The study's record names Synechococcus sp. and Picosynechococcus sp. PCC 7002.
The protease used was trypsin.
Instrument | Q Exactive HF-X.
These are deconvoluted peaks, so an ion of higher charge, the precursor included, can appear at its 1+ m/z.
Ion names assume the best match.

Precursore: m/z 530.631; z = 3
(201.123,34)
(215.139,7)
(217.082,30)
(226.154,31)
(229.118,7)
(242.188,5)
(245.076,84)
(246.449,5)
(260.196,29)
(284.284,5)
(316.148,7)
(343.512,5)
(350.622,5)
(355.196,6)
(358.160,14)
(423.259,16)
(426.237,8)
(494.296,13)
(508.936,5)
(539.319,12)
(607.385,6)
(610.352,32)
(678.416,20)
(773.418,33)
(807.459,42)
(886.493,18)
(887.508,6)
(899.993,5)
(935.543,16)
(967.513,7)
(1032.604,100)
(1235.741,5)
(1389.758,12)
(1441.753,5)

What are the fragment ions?
mz,ion
260.196,y2 +LK
423.259,y3 +Y
494.296,y4 +A
607.385,y5 +L
678.416,y6 +A
807.459,y7 +E
1032.604,y9 +PK
1389.758,y12 +DEL
201.123,b2 +SL
316.148,b3 +D
242.188,y2-18
217.082,int(DE-28)
226.154,int(PK)
229.118,int(LD)
245.076,int(DE)
355.196,int(PKE)
358.160,int(LDE)
539.319,int(PKEAL)
610.352,int(PKEALA)

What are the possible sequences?
SLDELPKEALAYLK 99%